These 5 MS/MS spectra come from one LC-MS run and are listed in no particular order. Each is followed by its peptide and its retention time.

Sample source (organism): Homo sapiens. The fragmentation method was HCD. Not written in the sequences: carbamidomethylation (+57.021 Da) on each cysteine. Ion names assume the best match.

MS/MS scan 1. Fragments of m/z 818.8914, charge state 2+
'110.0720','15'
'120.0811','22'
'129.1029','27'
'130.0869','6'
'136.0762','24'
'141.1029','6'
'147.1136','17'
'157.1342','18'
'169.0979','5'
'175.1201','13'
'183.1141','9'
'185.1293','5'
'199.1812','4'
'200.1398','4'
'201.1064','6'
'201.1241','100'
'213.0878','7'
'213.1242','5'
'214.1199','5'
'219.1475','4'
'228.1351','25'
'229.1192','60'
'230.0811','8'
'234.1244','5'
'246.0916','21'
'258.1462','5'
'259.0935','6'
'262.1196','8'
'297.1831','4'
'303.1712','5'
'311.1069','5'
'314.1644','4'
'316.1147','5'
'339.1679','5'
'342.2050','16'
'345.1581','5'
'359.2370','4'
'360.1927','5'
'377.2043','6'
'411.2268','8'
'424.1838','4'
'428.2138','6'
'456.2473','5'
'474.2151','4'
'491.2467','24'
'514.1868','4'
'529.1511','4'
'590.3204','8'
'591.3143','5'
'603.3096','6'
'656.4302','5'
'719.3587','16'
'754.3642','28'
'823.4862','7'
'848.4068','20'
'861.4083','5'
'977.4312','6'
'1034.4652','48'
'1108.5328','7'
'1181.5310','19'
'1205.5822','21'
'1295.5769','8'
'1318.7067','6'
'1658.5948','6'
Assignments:
y1 147.1136
y3 377.2043
y4 491.2467
y5 590.3204
y6 719.3587
y7 848.4068
y8 977.4312
y9 1034.4652
y10 1181.5310
y11 1295.5769
b2 229.1192
b3 342.2050
b4 456.2473
b5 603.3096
y1-H2O 129.1029
y1-NH3 130.0869
y2-H2O 258.1462
y4-NH3 474.2151
a2 201.1241
IN-CO internal 200.1398
VN internal 214.1199
IN internal 228.1351
NF-CO internal 234.1244
EE internal 259.0935
NF internal 262.1196
GEE internal 316.1147
immonium F 120.0811
First choice: DIINFGEEEVNTEK
Assignment confidence: firm, 99%
RT (min): 51.8

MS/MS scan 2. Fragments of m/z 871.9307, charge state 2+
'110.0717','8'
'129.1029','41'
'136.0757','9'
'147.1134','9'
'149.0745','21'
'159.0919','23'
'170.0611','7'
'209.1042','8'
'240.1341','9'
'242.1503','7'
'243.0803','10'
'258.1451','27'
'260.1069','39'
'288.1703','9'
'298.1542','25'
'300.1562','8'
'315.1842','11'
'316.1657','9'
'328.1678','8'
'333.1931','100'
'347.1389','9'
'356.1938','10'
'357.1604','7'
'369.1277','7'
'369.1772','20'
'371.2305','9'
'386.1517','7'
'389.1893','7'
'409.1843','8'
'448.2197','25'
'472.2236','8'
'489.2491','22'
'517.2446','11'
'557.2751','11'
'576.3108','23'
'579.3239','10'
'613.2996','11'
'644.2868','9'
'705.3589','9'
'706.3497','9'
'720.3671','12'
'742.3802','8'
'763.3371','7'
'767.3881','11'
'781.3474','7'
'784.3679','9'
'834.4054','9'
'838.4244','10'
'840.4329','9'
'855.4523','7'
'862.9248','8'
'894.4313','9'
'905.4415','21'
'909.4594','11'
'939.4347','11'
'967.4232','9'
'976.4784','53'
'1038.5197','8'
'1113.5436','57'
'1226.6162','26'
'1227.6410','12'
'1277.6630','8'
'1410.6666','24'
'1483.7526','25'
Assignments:
y1 147.1134
y2 333.1931
y3 448.2197
y4 576.3108
y5 705.3589
y6 834.4054
y7 905.4415
y8 976.4784
y9 1113.5436
y9++ 557.2751
y10 1226.6162
y13 1483.7526
y13++ 742.3802
b2 260.1069
b3 347.1389
b5 517.2446
b7 767.3881
b8 838.4244
b9 909.4594
b10 1038.5197
b13 1410.6666
y1-H2O 129.1029
y2-H2O 315.1842
y2-NH3 316.1657
b2-NH3 243.0803
b4-H2O 386.1517
b6-NH3 613.2996
a5 489.2491
p-H2O++ 862.9248
HA internal 209.1042
EK-H2O internal 240.1341
EK internal 258.1451
SGII internal 371.2305
HAAE internal 409.1843
immonium H 110.0717
immonium W 159.0919
First choice: MQSGIIHAAEEKDWK
Assignment confidence: firm, 99%
RT (min): 48.3

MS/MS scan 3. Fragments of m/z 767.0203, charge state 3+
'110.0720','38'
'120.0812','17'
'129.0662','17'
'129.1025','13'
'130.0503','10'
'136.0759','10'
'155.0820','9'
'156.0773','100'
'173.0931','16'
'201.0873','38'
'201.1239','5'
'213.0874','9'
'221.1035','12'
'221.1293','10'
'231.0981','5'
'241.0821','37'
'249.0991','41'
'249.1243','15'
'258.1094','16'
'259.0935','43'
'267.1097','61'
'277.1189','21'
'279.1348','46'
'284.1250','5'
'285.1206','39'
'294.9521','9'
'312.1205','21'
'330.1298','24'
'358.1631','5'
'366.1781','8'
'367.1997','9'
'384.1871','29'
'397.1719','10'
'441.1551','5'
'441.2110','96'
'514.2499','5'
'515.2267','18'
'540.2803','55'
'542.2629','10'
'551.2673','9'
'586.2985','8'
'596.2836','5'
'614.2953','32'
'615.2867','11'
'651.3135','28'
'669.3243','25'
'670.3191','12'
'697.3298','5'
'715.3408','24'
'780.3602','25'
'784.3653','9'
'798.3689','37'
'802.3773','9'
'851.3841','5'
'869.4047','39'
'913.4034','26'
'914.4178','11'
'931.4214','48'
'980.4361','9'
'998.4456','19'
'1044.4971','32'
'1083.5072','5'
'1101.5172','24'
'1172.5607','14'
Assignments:
y1 156.0773
y2 285.1206
y3 384.1871
y4 441.2110
y5 540.2803
y6 669.3243
y7 798.3689
y8 869.4047
y9 998.4456
b2 249.1243
b4 515.2267
b5 614.2953
b6 715.3408
b7 802.3773
b8 931.4214
b9 1044.4971
b10 1101.5172
b10++ 551.2673
b11 1172.5607
b12++ 651.3135
y2-H2O 267.1097
y3-H2O 366.1781
y7-H2O 780.3602
y8-H2O 851.3841
y9-H2O 980.4361
b5-H2O 596.2836
b6-H2O 697.3298
b7-H2O 784.3653
b8-H2O 913.4034
b10-H2O 1083.5072
b10-H2O++ 542.2629
a2 221.1293
a5 586.2985
GA internal 129.0662
AE-CO internal 173.0931
AE internal 201.0873
VT internal 201.1239
EE-CO internal 231.0981
EE-H2O internal 241.0821
GAE internal 258.1094
EE internal 259.0935
FE internal 277.1189
AEE-H2O internal 312.1205
AEE internal 330.1298
EEV internal 358.1631
immonium H 110.0720
immonium F 120.0812
First choice: TFEHVTSEIGAEEAEEVGVEH
Assignment confidence: firm, 99%
RT (min): 42.8

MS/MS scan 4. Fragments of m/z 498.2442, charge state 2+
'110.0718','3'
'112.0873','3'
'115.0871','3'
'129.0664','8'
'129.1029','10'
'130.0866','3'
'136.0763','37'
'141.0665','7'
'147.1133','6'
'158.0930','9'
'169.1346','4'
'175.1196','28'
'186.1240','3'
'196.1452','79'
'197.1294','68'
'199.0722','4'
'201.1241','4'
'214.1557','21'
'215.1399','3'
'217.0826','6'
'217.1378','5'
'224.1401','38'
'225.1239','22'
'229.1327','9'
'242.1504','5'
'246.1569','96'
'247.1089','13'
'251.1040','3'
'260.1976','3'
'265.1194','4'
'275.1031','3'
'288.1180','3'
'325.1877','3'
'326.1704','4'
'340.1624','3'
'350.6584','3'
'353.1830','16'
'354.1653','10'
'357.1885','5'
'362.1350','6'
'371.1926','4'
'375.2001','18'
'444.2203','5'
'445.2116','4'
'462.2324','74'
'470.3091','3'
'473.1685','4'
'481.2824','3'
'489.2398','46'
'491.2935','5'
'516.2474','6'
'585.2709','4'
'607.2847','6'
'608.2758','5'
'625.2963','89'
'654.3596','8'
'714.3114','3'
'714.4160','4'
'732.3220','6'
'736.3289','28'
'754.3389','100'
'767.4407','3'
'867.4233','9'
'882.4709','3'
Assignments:
y1 175.1196
y2 246.1569
y3 375.2001
y4 462.2324
y5 625.2963
y6 754.3389
y7 867.4233
b2 242.1504
b3 371.1926
y1-NH3 158.0930
y2-NH3 229.1327
y3-H2O 357.1885
y4-H2O 444.2203
y5-H2O 607.2847
y5-NH3 608.2758
y6-H2O 736.3289
b2-H2O 224.1401
b2-NH3 225.1239
b3-H2O 353.1830
b3-NH3 354.1653
b4-H2O 516.2474
b6-H2O 732.3220
a2 214.1557
p-H2O++ 489.2398
SE-H2O internal 199.0722
SE internal 217.0826
YS internal 251.1040
SEA internal 288.1180
immonium R-NH3 112.0873
immonium Y 136.0763
First choice: QLEYSEAR
Assignment confidence: firm, 99%
RT (min): 35.6

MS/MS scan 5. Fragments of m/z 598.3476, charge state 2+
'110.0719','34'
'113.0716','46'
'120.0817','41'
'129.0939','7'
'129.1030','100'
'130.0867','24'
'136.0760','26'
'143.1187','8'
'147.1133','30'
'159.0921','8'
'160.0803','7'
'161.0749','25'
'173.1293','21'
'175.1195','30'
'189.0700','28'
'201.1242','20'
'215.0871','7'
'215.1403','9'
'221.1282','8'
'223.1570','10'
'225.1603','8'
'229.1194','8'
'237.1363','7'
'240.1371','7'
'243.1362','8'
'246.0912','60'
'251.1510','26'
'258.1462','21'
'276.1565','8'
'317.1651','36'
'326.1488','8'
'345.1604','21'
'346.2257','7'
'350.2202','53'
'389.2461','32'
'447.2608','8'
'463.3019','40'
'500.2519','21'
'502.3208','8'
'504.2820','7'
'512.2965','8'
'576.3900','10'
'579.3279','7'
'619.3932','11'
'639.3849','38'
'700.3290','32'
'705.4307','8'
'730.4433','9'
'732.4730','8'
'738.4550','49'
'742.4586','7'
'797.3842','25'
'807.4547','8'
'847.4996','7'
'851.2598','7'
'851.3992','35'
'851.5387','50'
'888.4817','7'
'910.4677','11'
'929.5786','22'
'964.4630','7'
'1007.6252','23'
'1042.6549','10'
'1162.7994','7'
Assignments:
y1 147.1133
y2 276.1565
y4 502.3208
y5 639.3849
y6 738.4550
y7 851.5387
y9 1007.6252
b2 189.0700
b3 246.0912
b4 345.1604
b8 807.4547
y1-H2O 129.1030
y1-NH3 130.0867
y2-H2O 258.1462
a2 161.0749
a4 317.1651
IVH internal 350.2202
IVHI internal 463.3019
immonium H 110.0719
First choice: GMGVIVHIIEK
Assignment confidence: firm, 99%
RT (min): 58.1